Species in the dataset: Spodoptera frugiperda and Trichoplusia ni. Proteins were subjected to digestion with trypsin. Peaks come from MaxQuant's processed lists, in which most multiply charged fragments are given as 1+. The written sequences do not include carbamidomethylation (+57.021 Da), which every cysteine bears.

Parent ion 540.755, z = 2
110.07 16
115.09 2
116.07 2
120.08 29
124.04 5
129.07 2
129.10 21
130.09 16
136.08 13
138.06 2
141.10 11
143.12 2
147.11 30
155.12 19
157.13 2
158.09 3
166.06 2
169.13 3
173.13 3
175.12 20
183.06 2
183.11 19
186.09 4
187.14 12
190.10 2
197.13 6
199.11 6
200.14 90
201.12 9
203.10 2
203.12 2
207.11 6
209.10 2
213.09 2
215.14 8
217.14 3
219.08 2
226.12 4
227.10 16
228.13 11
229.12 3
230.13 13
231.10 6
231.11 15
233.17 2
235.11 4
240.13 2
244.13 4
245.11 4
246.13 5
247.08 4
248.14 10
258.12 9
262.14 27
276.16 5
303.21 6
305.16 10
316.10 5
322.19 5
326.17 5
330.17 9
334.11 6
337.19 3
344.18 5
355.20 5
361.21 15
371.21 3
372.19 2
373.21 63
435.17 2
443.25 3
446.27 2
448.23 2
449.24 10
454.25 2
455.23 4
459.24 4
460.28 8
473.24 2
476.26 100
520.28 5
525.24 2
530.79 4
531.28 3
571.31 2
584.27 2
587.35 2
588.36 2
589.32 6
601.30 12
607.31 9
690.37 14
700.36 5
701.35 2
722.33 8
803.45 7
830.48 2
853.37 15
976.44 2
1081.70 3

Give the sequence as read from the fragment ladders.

Charge 2+ and m/z 540.755 put the neutral mass of the precursor at 1079.495 Da.

y series (read from the C-terminus; start 19.018, water plus a proton):
y1 147.11: +128.09 = K
y2 276.16: +129.05 = E
y3 373.21: +97.05 = P
y4 520.28: +147.07 = F
y5 607.31: +87.03 = S
y6 722.33: +115.02 = D
y7 853.37: +131.04 = M
MH+ minus the last y ion: 227.13 = a mass that would fit A + R, or L/I + N, or Q + V

The steps fix (227.13 Da)MDSFPEK, where a mass stands for residues that they leave open.

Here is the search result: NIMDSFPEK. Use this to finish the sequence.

- NI: calculated 227.127, observed 227.13
Peptide mass: 1079.496 Da (calculated).

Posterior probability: 99%
Matched peaks:
120.08: imm. F
129.10: y1-H2O+
130.09: y1-NH3+
147.11: y1+
200.14: a2+
228.13: b2+
276.16: y2+
316.10: internal MDS-H2O
334.11: internal MDS
355.20: y3-H2O+
373.21: y3+
520.28: y4+
607.31: y5+
722.33: y6+
853.37: y7+